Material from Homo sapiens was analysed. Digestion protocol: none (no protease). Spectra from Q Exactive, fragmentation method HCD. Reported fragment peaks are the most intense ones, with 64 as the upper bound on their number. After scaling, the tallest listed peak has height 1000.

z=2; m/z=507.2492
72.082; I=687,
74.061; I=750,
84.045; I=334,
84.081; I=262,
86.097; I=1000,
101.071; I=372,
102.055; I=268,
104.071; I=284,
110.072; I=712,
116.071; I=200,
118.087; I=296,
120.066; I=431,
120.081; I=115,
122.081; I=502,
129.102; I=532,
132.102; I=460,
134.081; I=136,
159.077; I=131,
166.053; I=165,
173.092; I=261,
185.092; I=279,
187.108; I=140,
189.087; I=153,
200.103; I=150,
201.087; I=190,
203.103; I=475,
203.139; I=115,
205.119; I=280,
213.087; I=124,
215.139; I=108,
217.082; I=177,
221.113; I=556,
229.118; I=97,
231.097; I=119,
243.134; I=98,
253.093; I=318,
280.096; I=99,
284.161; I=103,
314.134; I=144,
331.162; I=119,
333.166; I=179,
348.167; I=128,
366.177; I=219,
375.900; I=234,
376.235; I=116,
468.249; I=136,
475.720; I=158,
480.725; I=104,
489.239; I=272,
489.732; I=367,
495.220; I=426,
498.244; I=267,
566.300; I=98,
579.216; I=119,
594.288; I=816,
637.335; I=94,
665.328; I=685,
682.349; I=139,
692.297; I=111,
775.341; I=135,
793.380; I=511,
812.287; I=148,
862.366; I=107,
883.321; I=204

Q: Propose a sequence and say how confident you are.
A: HDLEVAQTT [0.99]

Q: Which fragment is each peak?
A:
  86.097 L/I immonium
  594.288 b5
  74.061 T immonium
  110.072 H immonium
  72.082 V immonium
  665.328 b6
  221.113 y2
  793.380 b7
  203.103 y2-H2O
  120.066 y1
  495.220 b4
  101.071 Q immonium
  84.045 E-H2O immonium
  253.093 b2
  102.055 y1-H2O
  498.244 p-H2O++
  366.177 b3
  333.166 b6++
  200.103 internal-AQ
  348.167 b3-H2O
  331.162 y3-H2O
  215.139 internal-LE-CO
  243.134 internal-LE
  229.118 internal-DL
  637.335 a6

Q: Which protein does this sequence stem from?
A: GTP-binding nuclear protein Ran (RAN, P62826), residues 199 to 207.

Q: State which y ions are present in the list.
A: y1 and y2.

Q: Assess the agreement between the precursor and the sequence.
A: The theoretical value, m/z 507.2485, yields a relative error of +1.3 ppm.